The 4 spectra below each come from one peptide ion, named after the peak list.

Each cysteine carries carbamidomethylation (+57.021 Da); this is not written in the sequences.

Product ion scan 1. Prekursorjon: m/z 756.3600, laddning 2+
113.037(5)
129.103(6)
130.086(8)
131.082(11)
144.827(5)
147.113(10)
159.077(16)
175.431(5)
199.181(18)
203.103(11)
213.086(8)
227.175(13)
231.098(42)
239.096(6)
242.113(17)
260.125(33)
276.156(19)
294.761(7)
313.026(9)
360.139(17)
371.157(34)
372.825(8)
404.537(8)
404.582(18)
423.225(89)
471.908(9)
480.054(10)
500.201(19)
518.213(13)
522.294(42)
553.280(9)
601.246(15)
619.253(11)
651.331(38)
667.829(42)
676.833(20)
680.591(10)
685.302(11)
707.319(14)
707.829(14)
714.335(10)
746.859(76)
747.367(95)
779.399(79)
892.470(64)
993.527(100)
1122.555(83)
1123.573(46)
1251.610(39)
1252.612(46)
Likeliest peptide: SATEETLQEVFEK with an M+1 precursor
Reliability: fairly high
Modified residues: none; Molecular formula: C65H103N15O26; Intensity explained: 78%; Organism: Homo sapiens; Neutral mass: 1510.705 Da (M+1 peak)
Annotated peaks: 129.103 -> y1-18 | 130.086 -> y1-17 | 131.082 -> a2 | 147.113 -> y1 | 159.077 -> b2 | 203.103 -> TE-28 internal | 213.086 -> TE-18 internal | 231.098 -> TE internal | 242.113 -> b3-18 | 260.125 -> b3 | 276.156 -> y2 | 360.139 -> TEE internal | 371.157 -> b4-18 | 423.225 -> y3 | 500.201 -> b5-18 | 518.213 -> b5 | 522.294 -> y4 | 553.280 -> y9-17^2 | 601.246 -> b6-18 | 619.253 -> b6 | 651.331 -> y5 | 667.829 -> y11-18^2 | 676.833 -> y11^2 | 714.335 -> b7-18 | 746.859 -> precursor-18^2 | 747.367 -> precursor-18^2 13C | 779.399 -> y6 | 892.470 -> y7 | 993.527 -> y8 | 1251.610 -> y10 | 1252.612 -> y10 13C

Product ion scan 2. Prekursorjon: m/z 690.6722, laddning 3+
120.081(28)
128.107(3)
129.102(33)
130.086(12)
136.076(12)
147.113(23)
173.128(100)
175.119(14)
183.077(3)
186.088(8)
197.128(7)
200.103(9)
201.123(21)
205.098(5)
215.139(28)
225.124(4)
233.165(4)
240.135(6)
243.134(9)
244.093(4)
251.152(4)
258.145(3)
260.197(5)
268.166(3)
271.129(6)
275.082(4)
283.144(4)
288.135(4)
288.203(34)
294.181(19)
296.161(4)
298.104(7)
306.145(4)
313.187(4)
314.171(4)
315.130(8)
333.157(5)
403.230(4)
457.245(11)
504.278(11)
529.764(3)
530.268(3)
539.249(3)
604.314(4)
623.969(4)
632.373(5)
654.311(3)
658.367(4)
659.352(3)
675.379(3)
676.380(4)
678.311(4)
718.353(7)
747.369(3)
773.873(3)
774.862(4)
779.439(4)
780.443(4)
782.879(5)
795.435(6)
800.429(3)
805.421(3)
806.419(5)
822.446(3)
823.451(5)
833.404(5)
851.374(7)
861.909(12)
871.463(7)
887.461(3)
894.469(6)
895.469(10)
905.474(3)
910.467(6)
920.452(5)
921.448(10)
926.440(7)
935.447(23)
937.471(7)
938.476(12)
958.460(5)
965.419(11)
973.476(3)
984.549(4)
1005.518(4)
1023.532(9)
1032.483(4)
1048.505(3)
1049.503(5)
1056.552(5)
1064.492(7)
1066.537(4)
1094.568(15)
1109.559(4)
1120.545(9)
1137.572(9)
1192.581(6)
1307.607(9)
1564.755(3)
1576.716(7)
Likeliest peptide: SIFGTEKDKVNCSFYFK
Reliability: high
Modified residues: only the fixed ones; Molecular formula: C95H140N22O28S; Intensity explained: 48%; Neutral mass: 2068.995 Da
Annotated peaks: 120.081 -> immonium F | 129.102 -> y1-18 | 130.086 -> y1-17 | 136.076 -> immonium Y | 147.113 -> y1 | 173.128 -> a2 | 201.123 -> b2 | 205.098 -> FG internal | 240.135 -> EK-18 internal | 258.145 -> EK internal | 275.082 -> NC internal | 288.135 -> FGT-18 internal | 294.181 -> y2 | 306.145 -> FGT internal | 457.245 -> y3 | 604.314 -> y4 | 623.969 -> y15^3 | 654.311 -> y10^2 | 718.353 -> y11^2 | 773.873 -> y12-18^2 | 782.879 -> y12^2 | 833.404 -> y13^2 | 851.374 -> y6 | 861.909 -> y14^2 | 926.440 -> y15-18^2 | 935.447 -> y15^2 | 965.419 -> y7 | 1064.492 -> y8 | 1192.581 -> y9 | 1307.607 -> y10 | 1564.755 -> y12

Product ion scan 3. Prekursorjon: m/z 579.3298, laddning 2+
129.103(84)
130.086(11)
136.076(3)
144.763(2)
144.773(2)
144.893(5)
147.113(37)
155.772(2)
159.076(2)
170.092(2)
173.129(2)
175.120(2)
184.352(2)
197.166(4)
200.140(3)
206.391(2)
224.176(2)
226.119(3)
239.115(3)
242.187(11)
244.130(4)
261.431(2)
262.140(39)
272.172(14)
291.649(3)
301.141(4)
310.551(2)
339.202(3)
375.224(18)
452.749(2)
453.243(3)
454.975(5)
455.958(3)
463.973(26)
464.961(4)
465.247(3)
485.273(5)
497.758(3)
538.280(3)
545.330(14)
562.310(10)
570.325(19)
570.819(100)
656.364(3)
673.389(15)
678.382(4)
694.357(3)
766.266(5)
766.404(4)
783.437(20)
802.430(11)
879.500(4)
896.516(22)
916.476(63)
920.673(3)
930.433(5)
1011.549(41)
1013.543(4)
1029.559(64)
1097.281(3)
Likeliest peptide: KLNEQGLLDK
Reliability: high
Modified residues: none; Molecular formula: C50H88N14O17; Intensity explained: 80%; Neutral mass: 1156.645 Da
Annotated peaks: 129.103 -> y1-18 | 130.086 -> y1-17 | 147.113 -> y1 | 224.176 -> b2-18 | 242.187 -> b2 | 244.130 -> y2-18 | 262.140 -> y2 | 339.202 -> b3-17 | 375.224 -> y3 | 485.273 -> b4 | 545.330 -> y5 | 570.325 -> precursor-18^2 | 570.819 -> precursor-17^2 | 656.364 -> y6-17 | 673.389 -> y6 | 766.404 -> b7-17 | 783.437 -> b7 | 802.430 -> y7 | 879.500 -> b8-17 | 896.516 -> b8 | 916.476 -> y8 | 1011.549 -> b9 | 1029.559 -> y9

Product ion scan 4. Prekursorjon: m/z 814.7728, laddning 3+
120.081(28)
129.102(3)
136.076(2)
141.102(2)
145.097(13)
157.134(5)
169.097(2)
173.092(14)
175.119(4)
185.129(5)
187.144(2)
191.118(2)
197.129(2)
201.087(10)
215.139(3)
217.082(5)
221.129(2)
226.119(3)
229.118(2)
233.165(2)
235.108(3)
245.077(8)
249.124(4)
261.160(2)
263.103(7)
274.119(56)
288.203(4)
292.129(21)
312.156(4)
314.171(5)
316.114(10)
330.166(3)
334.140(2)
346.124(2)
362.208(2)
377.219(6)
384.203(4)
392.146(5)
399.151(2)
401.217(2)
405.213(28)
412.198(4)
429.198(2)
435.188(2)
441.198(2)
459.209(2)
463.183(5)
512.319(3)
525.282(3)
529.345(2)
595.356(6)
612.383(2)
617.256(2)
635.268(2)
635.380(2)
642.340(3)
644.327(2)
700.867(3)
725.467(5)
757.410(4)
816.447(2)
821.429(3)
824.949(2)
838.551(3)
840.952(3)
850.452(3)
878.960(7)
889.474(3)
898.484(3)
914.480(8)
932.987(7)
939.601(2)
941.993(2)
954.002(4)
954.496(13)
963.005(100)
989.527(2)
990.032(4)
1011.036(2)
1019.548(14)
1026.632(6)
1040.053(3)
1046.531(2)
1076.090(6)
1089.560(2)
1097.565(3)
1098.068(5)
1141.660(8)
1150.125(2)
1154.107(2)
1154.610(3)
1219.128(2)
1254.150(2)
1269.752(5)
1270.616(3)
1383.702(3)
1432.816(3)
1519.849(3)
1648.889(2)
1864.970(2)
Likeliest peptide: (+43.01)-TFLLPAGWILSHLETYRRPE
Reliability: high
Modified residues: carbamylation on the N-terminus; Molecular formula: C114H172N30O30; Intensity explained: 56%; Organism: Homo sapiens; Neutral mass: 2441.297 Da
Annotated peaks: 120.081 -> immonium F | 136.076 -> immonium Y | 141.102 -> PA-28 internal | 169.097 -> PA internal | 226.119 -> PAG internal | 233.165 -> FL-28 internal | 261.160 -> FL internal | 274.119 -> b2-18 | 292.129 -> b2 | 377.219 -> a3 | 401.217 -> y3 | 405.213 -> b3 | 412.198 -> PAGW internal | 525.282 -> PAGWI internal | 644.327 -> y10^2 | 700.867 -> y11^2 | 757.410 -> y12^2 | 821.429 -> y6 | 850.452 -> y13^2 | 878.960 -> y14^2 | 914.480 -> y15^2 | 954.002 -> y16-18^2 | 954.496 -> y16-17^2 | 963.005 -> y16^2 | 1011.036 -> y17-17^2 | 1019.548 -> y17^2 | 1046.531 -> y8-17 | 1076.090 -> y18^2 | 1270.616 -> y10-17 | 1383.702 -> y11-17

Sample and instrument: Species sampled: Homo sapiens. The fragmentation method was HCD.